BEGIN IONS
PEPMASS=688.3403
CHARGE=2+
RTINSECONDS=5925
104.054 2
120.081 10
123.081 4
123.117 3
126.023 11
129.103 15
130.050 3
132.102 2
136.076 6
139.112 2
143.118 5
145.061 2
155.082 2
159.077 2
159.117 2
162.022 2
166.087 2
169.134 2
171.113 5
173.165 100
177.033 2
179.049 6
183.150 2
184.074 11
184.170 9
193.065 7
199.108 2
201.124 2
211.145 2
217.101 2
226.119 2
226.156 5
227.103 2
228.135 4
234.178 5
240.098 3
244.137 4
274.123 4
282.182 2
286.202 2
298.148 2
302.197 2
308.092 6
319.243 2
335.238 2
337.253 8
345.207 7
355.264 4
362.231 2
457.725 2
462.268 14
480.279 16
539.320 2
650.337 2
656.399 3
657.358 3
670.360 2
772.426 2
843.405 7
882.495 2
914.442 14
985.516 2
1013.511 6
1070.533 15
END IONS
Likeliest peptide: [Acetyl]-MERIDGVAVGLCA (probable)
Modified residues: acetylation on the N-terminus; Chemical formula: C57H98N16O19S2; Theoretical neutral mass: 1374.6636 Da; Error: +1.8 ppm; Intensity explained: 14%; Source protein: Uridine diphosphate glucose pyrophosphatase NUDT14 (Nudt14, Q9D142); Precursor neutral mass: 1374.666 Da; Order taken from the database: M1-V7, C12-A13
Annotated peaks:
imm. M	104.054
y2	193.065
b8^2+	457.725
b7	843.405
b8	914.442
a9	985.516
b9	1013.511
b10	1070.533

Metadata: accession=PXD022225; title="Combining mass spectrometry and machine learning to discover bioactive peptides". Source species: Mus musculus. Peptidome map of seven metabolically active mouse tissues (liver, muscle, ileum, brain, pancreas, epididymal and subcutaneous fat) from four diabetes-research mouse groups: leptin receptor-deficient db/db versus db/+ on C57BL/KS, and C57BL/6J on low-fat versus high-fat diet, with 12 animals per group. The data were used to train a machine learning model that ranks candidate bioactive peptides, some of which were then tested for function. Which protease was used? None; the peptides were measured undigested. Ion dissociation was performed by HCD.